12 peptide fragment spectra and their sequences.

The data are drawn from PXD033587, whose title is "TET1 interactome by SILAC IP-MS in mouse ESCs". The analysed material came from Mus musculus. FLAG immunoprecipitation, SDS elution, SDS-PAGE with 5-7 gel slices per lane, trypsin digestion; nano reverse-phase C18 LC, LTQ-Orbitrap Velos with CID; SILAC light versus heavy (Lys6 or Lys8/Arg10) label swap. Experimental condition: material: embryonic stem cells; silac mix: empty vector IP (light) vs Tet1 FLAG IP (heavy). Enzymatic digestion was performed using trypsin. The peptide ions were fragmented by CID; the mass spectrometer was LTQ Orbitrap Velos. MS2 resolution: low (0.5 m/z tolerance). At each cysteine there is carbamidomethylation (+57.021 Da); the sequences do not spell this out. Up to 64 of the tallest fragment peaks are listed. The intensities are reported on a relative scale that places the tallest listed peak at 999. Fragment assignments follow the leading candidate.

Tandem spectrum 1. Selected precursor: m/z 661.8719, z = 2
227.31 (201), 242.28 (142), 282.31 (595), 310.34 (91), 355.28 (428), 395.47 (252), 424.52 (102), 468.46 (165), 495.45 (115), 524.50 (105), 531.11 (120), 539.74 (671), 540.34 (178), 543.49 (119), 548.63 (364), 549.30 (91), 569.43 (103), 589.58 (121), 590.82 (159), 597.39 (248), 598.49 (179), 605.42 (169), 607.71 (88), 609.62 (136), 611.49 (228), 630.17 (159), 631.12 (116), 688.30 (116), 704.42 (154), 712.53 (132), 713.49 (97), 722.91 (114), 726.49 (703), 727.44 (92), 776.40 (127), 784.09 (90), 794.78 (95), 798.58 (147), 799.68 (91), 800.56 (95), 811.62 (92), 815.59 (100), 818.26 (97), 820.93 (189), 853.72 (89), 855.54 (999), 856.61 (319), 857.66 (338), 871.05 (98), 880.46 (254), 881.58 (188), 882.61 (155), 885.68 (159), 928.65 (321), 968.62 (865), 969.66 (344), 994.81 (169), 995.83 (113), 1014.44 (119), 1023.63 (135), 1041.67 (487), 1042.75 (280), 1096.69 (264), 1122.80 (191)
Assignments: y2 +PR(+10.01) = 282.31, y3 +I = 395.47, y4 +E = 524.50, y5 +S = 611.49, y6 +D = 726.49, y7 +E = 855.54, y8 +I = 968.62, y9 +Q = 1096.69, y10(2+) +L = 605.42, b2 +IL = 227.31, b3 +Q = 355.28, b4 +I = 468.46, b5 +E = 597.39, b6 +D = 712.53, b8 +SE = 928.65, b9 +I = 1041.67, b9-H2O = 1023.63, y6 13C = 727.44, y7 13C = 856.61, y8 13C = 969.66, b9 13C = 1042.75
Best match: ILQIEDSEIPR(+10.01)
Confidence: 0.99
Other possibilities: none found
Precursor error: +13.3 ppm | Share of listed intensity explained: 53% | Backbone bonds with an ion: 9 of 10 | From protein: Kinesin-like protein KIF20B (Kif20b, Q80WE4) | Position in protein: 358-368 | Order not fixed by the main ion series: P10-R11

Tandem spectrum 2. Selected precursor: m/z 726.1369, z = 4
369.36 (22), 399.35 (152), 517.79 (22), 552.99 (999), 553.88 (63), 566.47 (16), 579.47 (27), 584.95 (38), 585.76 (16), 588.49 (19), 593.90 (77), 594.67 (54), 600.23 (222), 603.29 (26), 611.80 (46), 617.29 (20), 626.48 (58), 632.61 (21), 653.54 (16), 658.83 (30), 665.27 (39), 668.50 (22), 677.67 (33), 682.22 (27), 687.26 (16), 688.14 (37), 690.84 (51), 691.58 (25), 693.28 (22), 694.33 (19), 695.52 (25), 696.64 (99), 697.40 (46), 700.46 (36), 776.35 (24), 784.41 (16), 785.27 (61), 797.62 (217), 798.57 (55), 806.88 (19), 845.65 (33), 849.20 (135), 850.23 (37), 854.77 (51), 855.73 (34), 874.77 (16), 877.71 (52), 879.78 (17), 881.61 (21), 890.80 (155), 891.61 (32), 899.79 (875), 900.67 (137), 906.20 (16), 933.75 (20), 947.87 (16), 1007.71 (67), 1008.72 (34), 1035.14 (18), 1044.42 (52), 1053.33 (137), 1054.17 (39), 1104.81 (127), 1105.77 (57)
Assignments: y3 +SPR(+10.01) = 369.36, y6 +PYA = 700.46, y7 +P = 797.62, y7(2+) = 399.35, y9 +PL = 1007.71, y10 +P = 1104.81, y10(2+) = 552.99, b13(2+) = 677.67, b15(2+) +SQ = 785.27, b16(2+) +Q = 849.20, b17(2+) +T = 899.79, b17(3+) = 600.23, b20(2+) +PPL = 1053.33, b17-H2O(2+) = 890.80, b20-H2O(3+) = 696.64, y7 13C = 798.57, y9 13C = 1008.72, y10 13C = 1105.77
Best match: VSK(+8.01)PSQLQAHTPASQQTPPLPPYASPR(+10.01)
Confidence: 0.90
Other possibilities: none found
Precursor error: -2.7 ppm | Share of listed intensity explained: 70% | Backbone bonds with an ion: 8 of 26 | From protein: Paired amphipathic helix protein Sin3a (Sin3a, Q60520) | Position in protein: 250-276 | Order not fixed by the main ion series: V1-A13, S14-Q15, P19-L20, P22-A24, S25-R27

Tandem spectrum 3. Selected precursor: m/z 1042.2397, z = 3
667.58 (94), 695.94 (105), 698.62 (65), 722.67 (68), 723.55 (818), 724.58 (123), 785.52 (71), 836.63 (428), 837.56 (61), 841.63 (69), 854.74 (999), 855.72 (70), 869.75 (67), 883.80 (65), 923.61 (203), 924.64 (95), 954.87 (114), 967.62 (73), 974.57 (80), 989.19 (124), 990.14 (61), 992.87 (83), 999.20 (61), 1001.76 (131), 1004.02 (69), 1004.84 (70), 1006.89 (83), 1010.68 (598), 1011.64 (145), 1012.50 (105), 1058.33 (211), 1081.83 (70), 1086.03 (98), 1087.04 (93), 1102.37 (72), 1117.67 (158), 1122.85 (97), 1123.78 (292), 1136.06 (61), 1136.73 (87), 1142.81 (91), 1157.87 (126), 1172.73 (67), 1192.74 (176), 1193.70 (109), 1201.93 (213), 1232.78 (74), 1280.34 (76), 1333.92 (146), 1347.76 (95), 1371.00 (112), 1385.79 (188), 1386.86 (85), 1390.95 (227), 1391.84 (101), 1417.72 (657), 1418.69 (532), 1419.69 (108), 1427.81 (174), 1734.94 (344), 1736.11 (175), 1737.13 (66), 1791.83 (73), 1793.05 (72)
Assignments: y6 = 723.55, y7 +L = 836.63, y8 +S = 923.61, y9 +S = 1010.68, y10 +I = 1123.78, y12 +PI = 1333.92, y12(2+) = 667.58, y13 +G = 1390.95, y13(2+) = 695.94, y16(2+) +PGY = 854.74, y19(2+) +DNA = 1004.84, y20(2+) +Y = 1086.03, y21(2+) +L = 1142.81, y25(2+) = 1385.79, b8 = 841.63, b10 +LY = 1117.67, b11 +D = 1232.78, b13 +NA = 1417.72, b16 +PGY = 1734.94, b19(2+) +GPI = 1001.76, b20(2+) +I = 1058.33, b23(2+) +SSL = 1201.93, b26(2+) +PQL = 1371.00, b23-H2O(2+) = 1192.74, y6 13C = 724.58, y7 13C = 837.56, y8 13C = 924.64, y9 13C = 1011.64, y13 13C = 1391.84, b13 13C = 1418.69, b16 13C = 1736.11
Best match: LVAAPLFELYDNAPGYGPIISSLPQLLSR(+10.01)
Confidence: 0.99
Other possibilities: none found
Precursor error: +2.8 ppm | Share of listed intensity explained: 73% | Backbone bonds with an ion: 14 of 28 | From protein: Cleavage and polyadenylation specificity factor subunit 5 (Nudt21, Q9CQF3) | Position in protein: 193-221 | Order not fixed by the main ion series: L1-A4, P5-E8, N12-A13, P14-Y16, P18-I19, P24-L26, L27-R29

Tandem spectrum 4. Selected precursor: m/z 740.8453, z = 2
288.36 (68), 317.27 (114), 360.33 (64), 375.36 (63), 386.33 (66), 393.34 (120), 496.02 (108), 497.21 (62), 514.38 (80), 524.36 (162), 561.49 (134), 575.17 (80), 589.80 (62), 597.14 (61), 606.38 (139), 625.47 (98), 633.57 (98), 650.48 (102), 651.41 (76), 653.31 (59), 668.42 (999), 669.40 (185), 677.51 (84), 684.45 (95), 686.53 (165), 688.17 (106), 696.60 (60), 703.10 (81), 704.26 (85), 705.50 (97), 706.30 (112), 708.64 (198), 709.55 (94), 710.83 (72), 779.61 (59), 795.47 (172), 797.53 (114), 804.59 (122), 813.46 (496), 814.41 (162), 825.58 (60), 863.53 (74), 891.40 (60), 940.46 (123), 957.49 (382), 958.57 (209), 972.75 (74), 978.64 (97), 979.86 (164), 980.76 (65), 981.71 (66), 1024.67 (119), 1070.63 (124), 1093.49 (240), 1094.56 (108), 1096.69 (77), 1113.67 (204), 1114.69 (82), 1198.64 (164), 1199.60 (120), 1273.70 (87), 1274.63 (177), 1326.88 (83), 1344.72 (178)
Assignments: y5 = 668.42, y6 +E = 797.53, y7 +C = 957.49, y9 +GV = 1113.67, y10 +C = 1273.70, y11 +A = 1344.72, b5 = 524.36, b6 +C = 684.45, b7 +E = 813.46, b9 +PC = 1070.63, b10 +Q = 1198.64, y3-H2O = 393.34, y5-H2O = 650.48, y6-H2O = 779.61, y9-NH3 = 1096.69, b7-H2O = 795.47, y5 13C = 669.40, b7 13C = 814.41, y7 13C = 958.57, y9 13C = 1114.69, b10 13C = 1199.60
Best match: K(+8.01)ACGVCEPCQQK(+8.01)
Confidence: 0.99
Other possibilities: none found
Precursor error: +10.6 ppm | Share of listed intensity explained: 50% | Backbone bonds with an ion: 8 of 11 | From protein: Methylcytosine dioxygenase TET1 (Tet1, Q3URK3) | Position in protein: 572-583 | Order not fixed by the main ion series: G4-V5, P8-C9, Q11-K12

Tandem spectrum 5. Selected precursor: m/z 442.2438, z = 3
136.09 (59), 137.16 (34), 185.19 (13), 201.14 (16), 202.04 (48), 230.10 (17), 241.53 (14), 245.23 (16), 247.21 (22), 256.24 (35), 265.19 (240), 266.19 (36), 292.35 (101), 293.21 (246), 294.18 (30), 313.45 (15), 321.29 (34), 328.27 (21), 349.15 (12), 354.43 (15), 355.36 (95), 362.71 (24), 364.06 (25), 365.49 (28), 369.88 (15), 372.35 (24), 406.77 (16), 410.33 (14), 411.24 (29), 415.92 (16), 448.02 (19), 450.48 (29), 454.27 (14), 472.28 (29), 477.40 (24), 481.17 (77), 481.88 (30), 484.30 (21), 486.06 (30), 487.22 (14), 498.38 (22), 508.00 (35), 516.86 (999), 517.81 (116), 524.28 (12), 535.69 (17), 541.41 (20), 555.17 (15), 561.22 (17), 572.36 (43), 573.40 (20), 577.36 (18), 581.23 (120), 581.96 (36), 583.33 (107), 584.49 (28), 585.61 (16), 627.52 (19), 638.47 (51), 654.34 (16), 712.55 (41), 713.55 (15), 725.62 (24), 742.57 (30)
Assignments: y2 +AR(+10.01) = 256.24, y3 +V = 355.36, y5 +PM = 583.33, y5(2+) = 292.35, y6 +E = 712.55, y9(2+) +ALK(+8.01) = 516.86, y10(2+) +E = 581.23, b2 +YE = 293.21, b4 +AL = 477.40, b6 +K(+8.01)E = 742.57, a2 = 265.19, y5 13C = 584.49, y6 13C = 713.55
Best match: YEALK(+8.01)EPMVAR(+10.01)
Confidence: 0.99
Other possibilities: none found
Precursor error: +9.0 ppm | Share of listed intensity explained: 61% | Backbone bonds with an ion: 7 of 10 | From protein: Spectrin alpha chain, non-erythrocytic 1 (Sptan1, P16546) | Position in protein: 766-776 | Order not fixed by the main ion series: A3-L4, P7-M8, A10-R11

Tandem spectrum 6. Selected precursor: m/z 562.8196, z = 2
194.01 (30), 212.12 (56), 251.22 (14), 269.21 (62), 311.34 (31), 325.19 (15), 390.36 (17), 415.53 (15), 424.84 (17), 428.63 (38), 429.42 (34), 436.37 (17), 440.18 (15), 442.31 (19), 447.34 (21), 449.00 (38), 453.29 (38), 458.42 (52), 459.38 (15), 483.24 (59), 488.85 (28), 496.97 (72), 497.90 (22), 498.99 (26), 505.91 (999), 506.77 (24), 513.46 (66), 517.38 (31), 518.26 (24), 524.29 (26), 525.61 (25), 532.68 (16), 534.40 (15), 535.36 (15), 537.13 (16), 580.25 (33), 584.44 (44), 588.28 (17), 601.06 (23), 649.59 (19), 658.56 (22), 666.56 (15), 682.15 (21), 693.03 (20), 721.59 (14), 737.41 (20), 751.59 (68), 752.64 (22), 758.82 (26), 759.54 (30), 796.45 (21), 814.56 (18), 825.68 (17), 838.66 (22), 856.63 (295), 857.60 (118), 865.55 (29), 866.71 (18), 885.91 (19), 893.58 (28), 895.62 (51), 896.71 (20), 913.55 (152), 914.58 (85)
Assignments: y3 +VGK(+8.01) = 311.34, y4 +F = 458.42, y6 +LS = 658.56, y7 +T = 759.54, y8 +P = 856.63, y10(2+) +PG = 505.91, b4 = 269.21, b7 +PTL = 580.25, y8-H2O = 838.66, b9-H2O = 796.45, y9 or b10 = 913.55, y4 13C = 459.38, y8 13C = 857.60
Best match: GGPGPTLSFVGK(+8.01)
Confidence: 0.99
Other possibilities: none found
Precursor error: +11.5 ppm | Share of listed intensity explained: 56% | Backbone bonds with an ion: 7 of 11 | From protein: Telomerase RNA component interacting RNase (Trir, Q9D735) | Position in protein: 104-115 | Order not fixed by the main ion series: P3-G4, V10-K12

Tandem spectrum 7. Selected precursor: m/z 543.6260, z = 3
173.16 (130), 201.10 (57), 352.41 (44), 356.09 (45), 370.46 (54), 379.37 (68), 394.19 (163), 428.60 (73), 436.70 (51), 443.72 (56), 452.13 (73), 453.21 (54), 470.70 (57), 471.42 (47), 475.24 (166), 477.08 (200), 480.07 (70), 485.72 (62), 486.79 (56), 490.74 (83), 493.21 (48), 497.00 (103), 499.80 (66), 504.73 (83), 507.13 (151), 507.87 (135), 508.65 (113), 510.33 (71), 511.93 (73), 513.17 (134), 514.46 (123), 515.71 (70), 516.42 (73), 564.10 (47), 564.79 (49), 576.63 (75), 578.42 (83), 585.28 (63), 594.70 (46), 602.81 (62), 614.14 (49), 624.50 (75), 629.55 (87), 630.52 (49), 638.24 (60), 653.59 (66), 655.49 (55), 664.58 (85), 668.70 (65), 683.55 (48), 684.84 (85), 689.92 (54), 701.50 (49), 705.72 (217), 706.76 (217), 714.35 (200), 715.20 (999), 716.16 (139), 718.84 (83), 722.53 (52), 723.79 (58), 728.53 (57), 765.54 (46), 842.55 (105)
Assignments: y4 = 475.24, y13(2+) = 664.58, y14(2+) +T = 715.20, b2 +TV = 201.10, b9 = 842.55, y10-H2O(2+) = 507.87, a2 = 173.16
Best match: TVTASHSASPNTPGK(+8.01)R(+10.01)
Confidence: 0.99
Other possibilities: none found
Precursor error: +10.1 ppm | Share of listed intensity explained: 27% | Backbone bonds with an ion: 4 of 15 | From protein: MAX gene-associated protein (Mga, A2AWL7) | Position in protein: 596-611 | Order not fixed by the main ion series: T1-V2, A4-S9, P10-T12, P13-R16

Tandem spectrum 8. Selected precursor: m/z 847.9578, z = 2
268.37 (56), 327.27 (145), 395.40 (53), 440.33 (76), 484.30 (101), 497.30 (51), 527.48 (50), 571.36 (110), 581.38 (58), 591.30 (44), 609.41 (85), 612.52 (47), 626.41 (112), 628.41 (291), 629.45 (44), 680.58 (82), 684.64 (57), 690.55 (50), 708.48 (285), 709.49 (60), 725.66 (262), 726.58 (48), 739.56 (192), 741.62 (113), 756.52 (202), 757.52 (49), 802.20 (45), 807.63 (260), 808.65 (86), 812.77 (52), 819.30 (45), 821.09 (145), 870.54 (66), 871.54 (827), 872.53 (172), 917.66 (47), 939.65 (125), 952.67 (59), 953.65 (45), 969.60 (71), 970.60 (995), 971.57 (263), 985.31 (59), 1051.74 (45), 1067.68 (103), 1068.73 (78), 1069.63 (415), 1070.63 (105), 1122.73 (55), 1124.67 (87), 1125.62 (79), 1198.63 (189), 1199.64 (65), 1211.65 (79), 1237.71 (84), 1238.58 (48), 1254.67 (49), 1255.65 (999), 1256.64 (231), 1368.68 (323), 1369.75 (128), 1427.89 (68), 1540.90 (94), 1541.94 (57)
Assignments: y2 +LK(+8.01) = 268.37, y4 +TD = 484.30, y5 +S = 571.36, y6 +G = 628.41, y7 +Q = 756.52, y8 +D = 871.54, y9 +V = 970.60, y10 +V = 1069.63, y11 +E = 1198.63, y12 +G = 1255.65, y13 +I = 1368.68, y14(2+) +I = 741.62, b3 +VNI = 327.27, b4 +I = 440.33, b5 +G = 497.30, b6 +E = 626.41, b7 +V = 725.66, b9 +VD = 939.65, b10 +Q = 1067.68, b11 +G = 1124.67, b12 +S = 1211.65, b14 +TD = 1427.89, b15 +L = 1540.90, y9-H2O = 952.67, y10-H2O = 1051.74, y12-H2O = 1237.71, b6-NH3 = 609.41, b7-NH3 = 708.48, y6 13C = 629.45, b7-NH3 13C = 709.49, b7 13C = 726.58, y7 13C = 757.52, y8 13C = 872.53, y9-H2O 13C = 953.65, y9 13C = 971.57, b10 13C = 1068.73, y10 13C = 1070.63, y11 13C = 1199.64, y12 13C = 1256.64, y13 13C = 1369.75, b15 13C = 1541.94
Best match: VNIIGEVVDQGSTDLK(+8.01)
Confidence: 0.99
Other possibilities: none found
Precursor error: +1.9 ppm | Share of listed intensity explained: 82% | Backbone bonds with an ion: 13 of 15 | From protein: Gamma-adducin (Add3, Q9QYB5) | Position in protein: 192-207 | Order not fixed by the main ion series: V1-N2, T13-D14

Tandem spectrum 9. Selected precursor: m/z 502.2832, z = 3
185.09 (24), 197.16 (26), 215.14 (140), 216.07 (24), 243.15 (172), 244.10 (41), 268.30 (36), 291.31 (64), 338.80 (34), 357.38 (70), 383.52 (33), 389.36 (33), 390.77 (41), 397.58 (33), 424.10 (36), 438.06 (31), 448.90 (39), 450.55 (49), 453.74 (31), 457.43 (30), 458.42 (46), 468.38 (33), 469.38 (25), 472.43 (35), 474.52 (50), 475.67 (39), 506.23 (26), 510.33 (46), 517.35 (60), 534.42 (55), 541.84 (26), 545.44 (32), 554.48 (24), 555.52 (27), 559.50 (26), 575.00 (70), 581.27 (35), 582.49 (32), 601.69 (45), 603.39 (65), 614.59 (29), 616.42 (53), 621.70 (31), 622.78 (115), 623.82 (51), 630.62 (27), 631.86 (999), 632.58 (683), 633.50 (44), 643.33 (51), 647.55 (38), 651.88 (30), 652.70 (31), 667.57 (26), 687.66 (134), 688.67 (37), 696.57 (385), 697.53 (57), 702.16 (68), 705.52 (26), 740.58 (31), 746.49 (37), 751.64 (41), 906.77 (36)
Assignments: y2 +K(+8.01)K(+8.01) = 291.31, y4 +QD = 534.42, y5 +L = 647.55, y11(2+) = 631.86, y12(2+) +E = 696.57, b2 +LE = 243.15, b3 +N = 357.38, y11-H2O(2+) = 622.78, y12-H2O(2+) = 687.66, a2 = 215.14
Best match: LENELSTALQDK(+8.01)K(+8.01)
Confidence: 0.99
Other possibilities: none found
Precursor error: +10.8 ppm | Share of listed intensity explained: 45% | Backbone bonds with an ion: 6 of 12 | From protein: Nuclear mitotic apparatus protein 1 (Numa1, E9Q7G0) | Position in protein: 360-372 | Order not fixed by the main ion series: E4-A8, Q10-D11

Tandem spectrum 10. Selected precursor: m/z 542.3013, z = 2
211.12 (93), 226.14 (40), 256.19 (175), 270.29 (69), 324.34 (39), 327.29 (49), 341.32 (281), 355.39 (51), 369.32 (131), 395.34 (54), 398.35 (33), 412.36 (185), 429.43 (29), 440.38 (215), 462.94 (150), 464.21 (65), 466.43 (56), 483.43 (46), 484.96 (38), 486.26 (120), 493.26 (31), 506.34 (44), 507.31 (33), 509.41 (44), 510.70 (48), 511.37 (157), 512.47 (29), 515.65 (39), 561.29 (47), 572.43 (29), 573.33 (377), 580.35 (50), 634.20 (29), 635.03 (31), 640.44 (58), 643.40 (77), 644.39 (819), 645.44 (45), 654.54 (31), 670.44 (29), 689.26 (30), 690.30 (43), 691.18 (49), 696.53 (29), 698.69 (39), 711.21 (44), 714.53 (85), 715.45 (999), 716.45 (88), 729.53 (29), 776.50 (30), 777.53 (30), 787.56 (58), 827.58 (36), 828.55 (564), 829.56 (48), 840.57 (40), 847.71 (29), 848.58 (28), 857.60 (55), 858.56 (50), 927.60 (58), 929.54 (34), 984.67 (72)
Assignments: y2 +AK(+8.01) = 226.14, y3 +E = 355.39, y4 +M = 486.26, y5 +S = 573.33, y6 +A = 644.39, y7 +A = 715.45, y8 +L = 828.55, y9 +V = 927.60, y10 +G = 984.67, b3 +VGV = 256.19, b4 +L = 369.32, b5 +A = 440.38, b6 +A = 511.37, b8 +SM = 729.53, b10 +EA = 929.54, b7-H2O = 580.35, b9-H2O = 840.57, a4 = 341.32, a5 = 412.36, a6 = 483.43, b6 13C = 512.47, y6 13C = 645.44, y7 13C = 716.45, y8 13C = 829.56
Best match: VGVLAASMEAK(+8.01)
Confidence: 0.99
Other possibilities: none found
Precursor error: -0.4 ppm | Share of listed intensity explained: 71% | Backbone bonds with an ion: 10 of 10 | From protein: LIM domain and actin-binding protein 1 (Lima1, Q9ERG0) | Position in protein: 499-509 | Order not fixed by the main ion series: none

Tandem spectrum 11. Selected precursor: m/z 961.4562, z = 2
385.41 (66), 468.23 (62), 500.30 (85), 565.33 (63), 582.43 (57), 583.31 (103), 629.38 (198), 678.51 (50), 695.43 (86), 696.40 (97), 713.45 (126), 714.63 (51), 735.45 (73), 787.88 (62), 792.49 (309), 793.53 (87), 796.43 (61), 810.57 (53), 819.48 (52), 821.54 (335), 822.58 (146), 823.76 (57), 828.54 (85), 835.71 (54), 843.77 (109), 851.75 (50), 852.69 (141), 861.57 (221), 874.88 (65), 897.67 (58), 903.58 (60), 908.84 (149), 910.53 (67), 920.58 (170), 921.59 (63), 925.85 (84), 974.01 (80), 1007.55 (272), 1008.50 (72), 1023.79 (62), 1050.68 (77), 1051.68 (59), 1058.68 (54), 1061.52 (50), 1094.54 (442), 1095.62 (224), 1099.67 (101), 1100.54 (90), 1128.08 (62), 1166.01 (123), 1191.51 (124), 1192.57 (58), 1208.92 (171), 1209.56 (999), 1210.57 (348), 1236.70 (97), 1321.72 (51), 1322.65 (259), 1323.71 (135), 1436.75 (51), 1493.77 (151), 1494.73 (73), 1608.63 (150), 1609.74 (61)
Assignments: y3 +SLR(+10.01) = 385.41, y4 +D = 500.30, y5 +E = 629.38, y6 +Y = 792.49, y7 +Q = 920.58, y8 +S = 1007.55, y9 +S = 1094.54, y10 +D = 1209.56, y11 +I = 1322.65, y12 +N = 1436.75, y13 +G = 1493.77, y14 +D = 1608.63, y15(2+) +L = 861.57, b7 = 713.45, b8 +D = 828.54, y7-NH3 = 903.58, y10-H2O = 1191.51, y15-H2O(2+) = 852.69, b5-H2O = 468.23, b6-H2O = 582.43, b6-NH3 = 583.31, b7-H2O = 695.43, b7-NH3 = 696.40, b8-H2O = 810.57, b7 13C = 714.63, y6 13C = 793.53, y7 13C = 921.59, y8 13C = 1008.50, y9 13C = 1095.62, y10 13C = 1210.57, y11 13C = 1323.71, y13 13C = 1494.73, y14 13C = 1609.74
Best match: SLLDGNIDSSQYEDSLR(+10.01)
Confidence: 0.99
Other possibilities: none found
Precursor error: +2.0 ppm | Share of listed intensity explained: 67% | Backbone bonds with an ion: 13 of 16 | From protein: Paired amphipathic helix protein Sin3a (Sin3a, Q60520) | Position in protein: 969-985 | Order not fixed by the main ion series: S1-L2, S15-R17

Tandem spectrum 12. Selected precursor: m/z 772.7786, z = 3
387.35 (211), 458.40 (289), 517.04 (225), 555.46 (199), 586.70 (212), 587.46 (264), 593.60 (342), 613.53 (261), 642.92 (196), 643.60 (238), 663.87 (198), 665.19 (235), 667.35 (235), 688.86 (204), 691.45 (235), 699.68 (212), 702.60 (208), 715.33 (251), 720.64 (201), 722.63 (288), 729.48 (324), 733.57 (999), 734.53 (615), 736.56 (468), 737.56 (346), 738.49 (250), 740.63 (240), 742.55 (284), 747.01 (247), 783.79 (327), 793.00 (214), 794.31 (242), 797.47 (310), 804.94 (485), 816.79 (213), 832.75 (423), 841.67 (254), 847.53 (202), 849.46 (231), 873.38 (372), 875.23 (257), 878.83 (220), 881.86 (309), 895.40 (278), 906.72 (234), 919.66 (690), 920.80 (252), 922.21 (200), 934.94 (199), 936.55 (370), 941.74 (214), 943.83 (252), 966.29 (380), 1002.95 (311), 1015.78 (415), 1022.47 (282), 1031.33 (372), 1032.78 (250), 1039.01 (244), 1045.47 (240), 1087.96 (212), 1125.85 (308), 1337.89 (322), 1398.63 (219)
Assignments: y3 +VLR = 387.35, y4 +A = 458.40, y6 +FQ = 733.57, y7 +V = 832.75, y8 +S = 919.66, y9 +L = 1032.78, y9(2+) = 517.04, y16(2+) = 881.86, b6 = 555.46, b8 +NQ = 797.47, b12(2+) = 593.60, b13(2+) +V = 642.92, b14(2+) +L = 699.68, b16-H2O(2+) = 783.79, y6 13C = 734.53, y8 13C = 920.80
Best match: VIAGTINQTTGEVLSVFQAVLR
Confidence: 0.90
Other possibilities: none found
Precursor error: +12.5 ppm | Share of listed intensity explained: 31% | Backbone bonds with an ion: 9 of 21 | From protein: Dystonin (Dst, Q91ZU6) | Position in protein: 1552-1573 | Order not fixed by the main ion series: V1-I6, N7-Q8, T9-E12, F17-Q18, V20-R22